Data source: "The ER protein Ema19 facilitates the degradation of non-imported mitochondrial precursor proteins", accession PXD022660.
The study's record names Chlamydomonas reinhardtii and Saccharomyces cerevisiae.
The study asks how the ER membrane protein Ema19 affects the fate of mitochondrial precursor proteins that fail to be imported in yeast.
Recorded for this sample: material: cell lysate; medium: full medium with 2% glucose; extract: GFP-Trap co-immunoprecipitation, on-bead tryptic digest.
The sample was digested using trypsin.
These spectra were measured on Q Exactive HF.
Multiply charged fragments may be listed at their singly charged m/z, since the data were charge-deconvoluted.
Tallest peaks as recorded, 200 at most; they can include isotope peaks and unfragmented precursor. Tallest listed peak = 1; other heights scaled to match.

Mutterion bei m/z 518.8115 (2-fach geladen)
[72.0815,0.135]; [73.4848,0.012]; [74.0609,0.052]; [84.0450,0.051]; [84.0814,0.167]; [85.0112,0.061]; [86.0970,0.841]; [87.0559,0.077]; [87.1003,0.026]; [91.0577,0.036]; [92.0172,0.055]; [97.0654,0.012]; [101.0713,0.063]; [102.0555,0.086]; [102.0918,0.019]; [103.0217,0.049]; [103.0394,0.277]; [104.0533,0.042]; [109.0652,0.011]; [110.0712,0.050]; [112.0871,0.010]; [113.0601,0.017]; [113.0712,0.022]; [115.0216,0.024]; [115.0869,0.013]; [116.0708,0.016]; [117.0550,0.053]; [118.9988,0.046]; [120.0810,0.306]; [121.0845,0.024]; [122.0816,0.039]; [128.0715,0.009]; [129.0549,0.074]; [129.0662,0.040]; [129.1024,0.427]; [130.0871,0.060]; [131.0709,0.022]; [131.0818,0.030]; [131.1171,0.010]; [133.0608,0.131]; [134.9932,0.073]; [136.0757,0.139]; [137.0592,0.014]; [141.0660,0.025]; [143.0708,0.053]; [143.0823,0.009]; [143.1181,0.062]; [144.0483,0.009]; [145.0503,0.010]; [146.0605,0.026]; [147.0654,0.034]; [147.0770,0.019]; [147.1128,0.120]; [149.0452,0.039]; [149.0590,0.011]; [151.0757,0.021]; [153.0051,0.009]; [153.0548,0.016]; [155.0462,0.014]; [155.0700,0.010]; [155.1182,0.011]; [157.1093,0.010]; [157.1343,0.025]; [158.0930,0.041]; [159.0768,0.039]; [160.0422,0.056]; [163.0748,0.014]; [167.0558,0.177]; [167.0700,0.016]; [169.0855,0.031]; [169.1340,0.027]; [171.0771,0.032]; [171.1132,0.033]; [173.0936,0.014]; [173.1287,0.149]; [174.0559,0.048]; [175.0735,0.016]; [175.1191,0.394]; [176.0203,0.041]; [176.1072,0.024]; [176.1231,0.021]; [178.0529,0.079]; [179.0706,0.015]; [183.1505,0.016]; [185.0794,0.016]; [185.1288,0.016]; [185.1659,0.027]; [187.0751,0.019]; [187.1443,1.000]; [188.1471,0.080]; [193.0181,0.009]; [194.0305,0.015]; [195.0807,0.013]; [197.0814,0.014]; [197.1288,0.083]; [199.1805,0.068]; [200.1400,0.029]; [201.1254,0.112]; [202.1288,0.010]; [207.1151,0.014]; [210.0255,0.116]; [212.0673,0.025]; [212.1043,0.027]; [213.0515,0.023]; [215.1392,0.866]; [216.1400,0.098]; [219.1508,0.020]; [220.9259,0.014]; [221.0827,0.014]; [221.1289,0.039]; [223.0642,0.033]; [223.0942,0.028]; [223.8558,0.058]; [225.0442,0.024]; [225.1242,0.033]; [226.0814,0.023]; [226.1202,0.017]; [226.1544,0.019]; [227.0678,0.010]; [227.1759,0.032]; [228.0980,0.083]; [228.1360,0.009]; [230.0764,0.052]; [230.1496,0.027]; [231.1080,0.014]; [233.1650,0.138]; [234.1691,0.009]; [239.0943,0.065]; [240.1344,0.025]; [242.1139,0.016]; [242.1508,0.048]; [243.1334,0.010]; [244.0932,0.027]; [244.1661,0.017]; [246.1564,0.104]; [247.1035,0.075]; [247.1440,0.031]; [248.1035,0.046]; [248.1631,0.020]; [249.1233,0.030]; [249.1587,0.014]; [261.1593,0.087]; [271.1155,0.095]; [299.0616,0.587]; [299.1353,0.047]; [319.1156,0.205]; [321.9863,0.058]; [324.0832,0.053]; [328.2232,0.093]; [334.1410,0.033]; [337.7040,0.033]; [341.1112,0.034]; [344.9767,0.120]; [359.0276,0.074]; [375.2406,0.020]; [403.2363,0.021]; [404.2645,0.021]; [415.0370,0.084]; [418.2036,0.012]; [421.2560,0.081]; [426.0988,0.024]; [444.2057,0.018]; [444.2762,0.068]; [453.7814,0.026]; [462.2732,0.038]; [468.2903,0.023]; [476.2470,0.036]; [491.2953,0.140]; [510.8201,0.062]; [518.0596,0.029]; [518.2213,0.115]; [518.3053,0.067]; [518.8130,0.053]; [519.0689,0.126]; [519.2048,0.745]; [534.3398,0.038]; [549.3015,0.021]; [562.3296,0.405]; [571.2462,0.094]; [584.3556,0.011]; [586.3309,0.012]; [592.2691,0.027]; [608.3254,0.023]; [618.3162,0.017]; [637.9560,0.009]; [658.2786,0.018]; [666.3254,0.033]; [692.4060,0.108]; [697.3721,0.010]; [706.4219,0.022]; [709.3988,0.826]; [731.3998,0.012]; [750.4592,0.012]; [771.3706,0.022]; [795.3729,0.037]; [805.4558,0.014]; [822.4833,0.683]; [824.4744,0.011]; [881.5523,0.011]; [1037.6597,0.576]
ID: TLIFASTKR
Probability: 0.99
Modifications: none
Bonds covered: 7 of 8
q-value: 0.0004
Protein: ATP-dependent RNA helicase DBP2 (DBP2, P24783)
Residues: 363-371
Species: Saccharomyces cerevisiae
Observed mass: 1035.608 Da
Order not shown by the fragments: T7-K8
Ion assignments: 175.1191 y1, 404.2645 y3, 491.2953 y4, 562.3296 y5, 709.3988 y6, 822.4833 y7, 468.2903 y8^2, 215.1392 b2, 328.2232 b3, 157.1093 y1-18, 158.0930 y1-17, 805.4558 y7-17, 403.2363 y7-17^2, 197.1288 b2-18, 74.0609 a1, 187.1443 a2, 518.8130 prec^2, 131.0818 int AS-28, 141.0660 int AS-18, 159.0768 int AS, 199.1805 int LI-28, 227.1759 int LI, 230.1496 int TK, 233.1650 int IF-28, 261.1593 int IF, 84.0814 imm K-17, 86.0970 imm L/I, 112.0871 imm R-17, 120.0810 imm F, 87.1003 imm L/I iso1, 121.0845 imm F iso1, 176.1231 y1 iso1, 188.1471 a2 iso1, 216.1400 b2 iso1, 234.1691 int IF-28 iso1